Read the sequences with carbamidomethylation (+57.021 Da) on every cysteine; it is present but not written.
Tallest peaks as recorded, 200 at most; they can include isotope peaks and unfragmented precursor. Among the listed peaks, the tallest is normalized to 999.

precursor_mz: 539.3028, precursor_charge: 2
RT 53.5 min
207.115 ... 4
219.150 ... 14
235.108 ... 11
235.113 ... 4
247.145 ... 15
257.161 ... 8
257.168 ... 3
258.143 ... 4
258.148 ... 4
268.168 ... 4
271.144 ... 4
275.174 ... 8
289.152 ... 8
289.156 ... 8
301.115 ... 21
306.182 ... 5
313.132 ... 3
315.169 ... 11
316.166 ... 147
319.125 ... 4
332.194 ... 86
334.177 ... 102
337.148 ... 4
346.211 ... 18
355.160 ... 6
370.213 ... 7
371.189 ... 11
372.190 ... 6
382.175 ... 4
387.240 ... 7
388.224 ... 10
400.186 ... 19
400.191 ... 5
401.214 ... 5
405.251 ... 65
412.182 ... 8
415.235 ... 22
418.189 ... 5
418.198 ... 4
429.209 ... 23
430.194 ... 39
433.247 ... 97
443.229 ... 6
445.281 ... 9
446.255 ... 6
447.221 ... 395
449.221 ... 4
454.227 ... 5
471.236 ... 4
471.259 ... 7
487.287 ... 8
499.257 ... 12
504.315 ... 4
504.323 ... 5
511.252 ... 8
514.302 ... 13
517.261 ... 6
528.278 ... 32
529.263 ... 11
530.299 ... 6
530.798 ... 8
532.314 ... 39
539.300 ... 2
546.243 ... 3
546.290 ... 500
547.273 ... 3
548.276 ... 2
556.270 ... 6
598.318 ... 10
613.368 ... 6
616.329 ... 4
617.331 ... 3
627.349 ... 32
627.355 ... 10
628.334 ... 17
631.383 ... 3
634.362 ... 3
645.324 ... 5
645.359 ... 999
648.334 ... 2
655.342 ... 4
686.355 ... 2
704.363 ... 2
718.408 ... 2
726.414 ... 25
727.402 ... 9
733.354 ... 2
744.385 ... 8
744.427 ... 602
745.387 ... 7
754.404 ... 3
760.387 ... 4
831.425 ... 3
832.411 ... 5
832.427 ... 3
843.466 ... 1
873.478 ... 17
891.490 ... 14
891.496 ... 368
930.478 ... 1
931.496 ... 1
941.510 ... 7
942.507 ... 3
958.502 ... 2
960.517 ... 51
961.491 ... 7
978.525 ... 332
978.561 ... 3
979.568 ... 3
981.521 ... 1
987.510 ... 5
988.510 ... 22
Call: VSFVVVN(deam)GQK - 0.99
Modified residues: deamidation on N7 | Theoretical neutral mass: 1076.5866 Da | Precursor mass error: +4.1 ppm | Matched intensity: 90% | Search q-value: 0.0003 | Stretches of unproven order: none
Assignments: 275.174 -> y2+, 332.194 -> y3+, 447.221 -> y4+, 546.290 -> y5+, 645.359 -> y6+, 744.427 -> y7+, 891.496 -> y8+, 446.255 -> y8++, 978.525 -> y9+, 334.177 -> b3+, 433.247 -> b4+, 532.314 -> b5+, 631.383 -> b6+, 931.496 -> b9+, 257.161 -> y2-H2O+, 258.143 -> y2-NH3+, 315.169 -> y3-NH3+, 429.209 -> y4-H2O+, 430.194 -> y4-NH3+, 529.263 -> y5-NH3+, 628.334 -> y6-NH3+, 727.402 -> y7-NH3+, 960.517 -> y9-H2O+, 316.166 -> b3-H2O+, 415.235 -> b4-H2O+, 514.302 -> b5-H2O+, 613.368 -> b6-H2O+, 306.182 -> a3+, 405.251 -> a4+, 504.323 -> a5+, 530.299 -> precursor-H2O++, 539.300 -> precursor++, 207.115 -> internal-SF-CO, 219.150 -> internal-FV-CO, 235.108 -> internal-SF, 247.145 -> internal-FV, 301.115 -> internal-N(deam)GQ, 346.211 -> internal-FVV, 400.186 -> internal-VN(deam)GQ, 445.281 -> internal-FVVV

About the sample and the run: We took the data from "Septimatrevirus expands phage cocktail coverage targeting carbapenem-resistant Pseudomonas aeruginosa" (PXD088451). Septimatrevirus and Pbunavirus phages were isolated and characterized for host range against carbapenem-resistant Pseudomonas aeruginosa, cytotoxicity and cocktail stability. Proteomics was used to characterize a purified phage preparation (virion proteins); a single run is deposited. The proteins were cleaved with trypsin. Recorded on timsTOF HT.